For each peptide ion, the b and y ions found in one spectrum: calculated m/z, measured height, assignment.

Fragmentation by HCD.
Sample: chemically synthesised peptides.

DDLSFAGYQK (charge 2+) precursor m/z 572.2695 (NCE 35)
147.113  10 (y1)
231.061  52 (b2)
275.171  24 (y2)
344.145  17 (b3)
431.177  8 (b4)
438.235  13 (y3)
495.256  43 (y4)
566.293  51 (y5)
713.362  56 (y6)
800.394  100 (y7)
913.478  14 (y8)

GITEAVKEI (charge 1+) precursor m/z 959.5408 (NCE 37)
171.113  59 (b2)
272.160  94 (b3)
389.239  100 (y3)
401.203  61 (b4)
472.240  61 (b5)
828.446  27 (b8)

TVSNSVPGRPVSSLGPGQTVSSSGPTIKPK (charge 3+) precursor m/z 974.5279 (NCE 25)
201.123  12 (b2)
244.166  12 (y2)
372.261  4 (y3)
489.230  8 (b5)
588.299  8 (b6)
740.466  4 (y7)
742.409  23 (y15²⁺)
770.920  15 (y16²⁺)
860.952  4 (b18²⁺)
898.474  8 (b9)
911.476  4 (b19²⁺)
914.531  8 (y9)
1001.563  27 (y10)
1100.631  12 (y11)
1167.642  100 (y24²⁺)
1201.679  12 (y12)
1217.177  15 (y25²⁺)
1260.693  8 (y26²⁺)
1275.661  4 (b27²⁺)
1361.230  31 (y28²⁺)
1381.743  8 (b14)
1438.765  12 (b15)
1540.833  4 (y16)

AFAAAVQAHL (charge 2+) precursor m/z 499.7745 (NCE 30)
132.102  42 (y1)
219.113  100 (b2)
269.161  47 (y2)
290.150  60 (b3)
340.198  22 (y3)
355.203  4 (y7²⁺)
361.187  12 (b4)
390.722  3 (y8²⁺)
432.224  5 (b5)
468.257  22 (y4)
567.325  35 (y5)
638.362  59 (y6)
709.399  54 (y7)
780.436  98 (y8)

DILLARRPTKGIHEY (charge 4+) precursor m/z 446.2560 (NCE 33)
182.081  20 (y1)
229.118  11 (b2)
311.124  4 (y2)
448.183  3 (y3)
480.941  19 (y12³⁺)
491.300  8 (b13³⁺)
518.635  100 (y13³⁺)
534.314  3 (b14³⁺)
556.330  7 (y14³⁺)

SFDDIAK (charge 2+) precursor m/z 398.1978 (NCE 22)
147.113  3 (y1)
218.150  6 (y2)
235.108  19 (b2)
331.234  4 (y3)
350.135  2 (b3)
354.682  7 (y6²⁺)
446.261  7 (y4)
465.162  2 (b4)
561.288  100 (y5)
708.356  13 (y6)

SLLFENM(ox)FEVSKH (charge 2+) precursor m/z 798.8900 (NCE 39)
156.077  100 (y1)
201.123  100 (b2)
284.172  10 (y2)
314.207  23 (b3)
371.204  23 (y3)
461.276  1 (b4)
470.272  11 (y4)
504.234  2 (y8²⁺)
599.315  6 (y5)
642.290  1 (y10²⁺)
746.383  6 (y6)
893.419  1 (y7)
1007.461  2 (y8)
1136.504  2 (y9)
1283.573  1 (y10)

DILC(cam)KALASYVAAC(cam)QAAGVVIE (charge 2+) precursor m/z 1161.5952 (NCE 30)
148.060  15 (y1)
229.118  32 (b2)
261.145  53 (y2)
342.202  27 (b3)
360.213  17 (y3)
516.303  7 (y5)
587.340  12 (y6)
617.829  24 (b11²⁺)
630.328  14 (b5)
653.347  38 (b12²⁺)
688.866  25 (b13²⁺)
701.365  40 (b6)
768.881  10 (b14²⁺)
786.436  17 (y8)
814.449  74 (b7)
832.910  14 (b15²⁺)
868.429  100 (b16²⁺)
885.486  71 (b8)
903.948  11 (b17²⁺)
932.458  24 (b18²⁺)
946.466  16 (y9)
972.518  25 (b9)
981.992  11 (b19²⁺)
1017.503  8 (y10)
1031.527  16 (b20²⁺)
1135.582  27 (b10)
1234.650  57 (b11)
1305.687  29 (b12)
1376.724  23 (b13)

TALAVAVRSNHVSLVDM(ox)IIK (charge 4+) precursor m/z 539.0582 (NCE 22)
173.092  19 (b2)
286.176  2 (b3)
374.212  2 (b11³⁺)
407.235  4 (b12³⁺)
517.302  2 (y9²⁺)
560.815  3 (b11²⁺)
594.317  1 (b17³⁺)
599.673  7 (y16³⁺)
623.352  22 (y17³⁺)
635.343  2 (y5)
661.047  100 (y18³⁺)
684.726  14 (y19³⁺)
734.412  2 (y6)
847.496  1 (y7)
934.528  9 (y8)